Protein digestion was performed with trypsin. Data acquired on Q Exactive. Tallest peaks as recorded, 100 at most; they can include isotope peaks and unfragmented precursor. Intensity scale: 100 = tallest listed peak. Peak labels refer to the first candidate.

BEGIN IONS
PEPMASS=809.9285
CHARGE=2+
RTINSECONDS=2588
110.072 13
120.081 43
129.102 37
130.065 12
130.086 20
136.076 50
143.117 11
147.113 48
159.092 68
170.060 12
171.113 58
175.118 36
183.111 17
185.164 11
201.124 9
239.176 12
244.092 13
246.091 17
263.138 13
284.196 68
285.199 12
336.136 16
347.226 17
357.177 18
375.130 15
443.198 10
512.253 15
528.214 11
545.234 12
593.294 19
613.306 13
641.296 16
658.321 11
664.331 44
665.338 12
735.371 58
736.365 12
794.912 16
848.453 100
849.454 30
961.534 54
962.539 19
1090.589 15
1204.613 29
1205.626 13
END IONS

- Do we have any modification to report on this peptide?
  No modifications to list.

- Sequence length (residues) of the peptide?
  The peptide has 15 residues.

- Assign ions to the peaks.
  y1 = 147.113, y3 = 347.226, y5 = 593.294, y6 = 664.331, y7 = 735.371, y8 = 848.453, y9 = 961.534, y10 = 1090.589, y11 = 1204.613, b2 = 171.113, b3 = 284.196, b6 = 658.321, y1-18 = 129.102, y1-17 = 130.086, b5-17 = 512.253, b6-17 = 641.296, a2 = 143.117, int TV-18 = 183.111, int TV = 201.124, int NE = 244.092, int MN = 246.091, int NEI = 357.177, int MNE = 375.130, b3 iso1 = 285.199, y6 iso1 = 665.338, y8 iso1 = 849.454, y9 iso1 = 962.539, y11 iso1 = 1205.626

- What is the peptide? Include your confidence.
  IGLMNEILAAMDTVK
P(correct): 0.99

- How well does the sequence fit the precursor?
  That is an error of -2.8 ppm, since the calculated m/z is 809.9308.

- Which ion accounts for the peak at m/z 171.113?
  The annotation at m/z 171.113 is b2, which stands for the first 2 residues (IG), charge 1+.